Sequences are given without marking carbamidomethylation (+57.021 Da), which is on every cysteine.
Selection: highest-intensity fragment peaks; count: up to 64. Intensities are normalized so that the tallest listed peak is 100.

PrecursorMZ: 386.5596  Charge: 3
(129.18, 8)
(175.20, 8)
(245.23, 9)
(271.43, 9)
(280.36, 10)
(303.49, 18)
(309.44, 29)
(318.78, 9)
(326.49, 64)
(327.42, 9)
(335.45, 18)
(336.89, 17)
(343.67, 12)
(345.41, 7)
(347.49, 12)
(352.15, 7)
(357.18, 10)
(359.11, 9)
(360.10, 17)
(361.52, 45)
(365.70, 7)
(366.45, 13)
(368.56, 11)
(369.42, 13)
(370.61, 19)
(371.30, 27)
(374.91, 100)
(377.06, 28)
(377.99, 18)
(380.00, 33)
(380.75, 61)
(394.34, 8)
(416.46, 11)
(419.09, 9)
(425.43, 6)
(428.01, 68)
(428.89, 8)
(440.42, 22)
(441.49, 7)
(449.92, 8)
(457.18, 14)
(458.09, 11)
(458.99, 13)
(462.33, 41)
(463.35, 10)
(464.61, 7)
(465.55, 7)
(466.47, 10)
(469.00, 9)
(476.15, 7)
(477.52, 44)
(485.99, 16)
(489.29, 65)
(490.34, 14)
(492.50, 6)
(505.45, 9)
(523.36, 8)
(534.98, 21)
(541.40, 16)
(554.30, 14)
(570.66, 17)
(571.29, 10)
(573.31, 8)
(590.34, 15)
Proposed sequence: KVVLTQDAQR [firm]
Chemical formula: C49H88N16O16 | Calculated monoisotopic mass: 1156.6564 Da | Backbone bonds with an ion: 5 of 9 | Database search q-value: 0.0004 | Source protein: Ras-related protein Rab-35 (A0A8W8KBX5) | Organism: Magallana gigas | Order not shown by the fragments: K1-V3, D7-Q9
Ion assignments:
- y1, 175.20
- b5^2+, 271.43
- y5^2+, 309.44
- b6-18^2+, 326.49
- b6^2+, 335.45
- p-18^3+, 380.75
- y7^2+, 416.46
- b4, 440.42
- b4 isotope, 441.49
- y4, 489.29
- y4 isotope, 490.34
- b9^2+, 492.50
- b5, 541.40

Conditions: Sample origin: Magallana gigas. Recorded for this sample: material: gill mitochondria; extract: phosphoprotein-enriched mitochondrial proteins. Proteins were digested with trypsin. Fragment masses are of low resolution, good to about 0.5 m/z.